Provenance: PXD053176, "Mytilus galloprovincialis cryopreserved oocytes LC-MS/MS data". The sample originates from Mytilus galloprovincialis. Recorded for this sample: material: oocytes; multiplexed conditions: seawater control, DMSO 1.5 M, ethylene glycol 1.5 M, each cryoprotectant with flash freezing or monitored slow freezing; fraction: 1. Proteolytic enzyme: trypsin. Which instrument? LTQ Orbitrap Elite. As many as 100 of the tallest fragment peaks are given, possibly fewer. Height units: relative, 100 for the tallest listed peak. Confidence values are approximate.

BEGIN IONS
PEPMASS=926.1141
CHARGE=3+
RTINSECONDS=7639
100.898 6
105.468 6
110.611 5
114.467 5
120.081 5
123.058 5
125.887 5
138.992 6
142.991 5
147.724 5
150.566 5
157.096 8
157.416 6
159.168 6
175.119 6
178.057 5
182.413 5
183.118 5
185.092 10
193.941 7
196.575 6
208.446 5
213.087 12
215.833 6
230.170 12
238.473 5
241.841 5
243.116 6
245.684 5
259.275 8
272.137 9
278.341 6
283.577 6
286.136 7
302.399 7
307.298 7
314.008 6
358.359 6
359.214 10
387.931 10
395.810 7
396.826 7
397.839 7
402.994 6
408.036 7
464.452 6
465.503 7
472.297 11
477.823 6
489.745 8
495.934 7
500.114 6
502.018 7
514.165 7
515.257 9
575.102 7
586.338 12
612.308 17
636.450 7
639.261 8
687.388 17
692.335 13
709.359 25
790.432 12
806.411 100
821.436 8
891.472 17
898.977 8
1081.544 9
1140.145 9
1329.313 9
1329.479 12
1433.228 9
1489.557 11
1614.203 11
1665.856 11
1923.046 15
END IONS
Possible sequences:
#1 [TMT6plex]-ELNTFGPDGGPSPDLEDPPPPENR - good
Monoisotopic mass: 2775.3191 Da; Mass error: +0.5 ppm; Matched intensity: 37%; Backbone bonds with an ion: 10 of 23; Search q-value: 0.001; Organism: Mytilus galloprovincialis; Precursor neutral mass: 2775.320 Da; Stretches of unproven order: F5-G6, P7-D17, P21-N23
Fragment assignments: y7 = 806.411; y6 = 709.359; b4 = 687.388; y5 = 612.308; b6 = 891.472; y6-NH3 = 692.335; whole tag = 230.170; b3 = 586.338; b2 = 472.297; b1 = 359.214; y4 = 515.257; y2-NH3 = 272.137; y1 = 175.119; imm. F = 120.081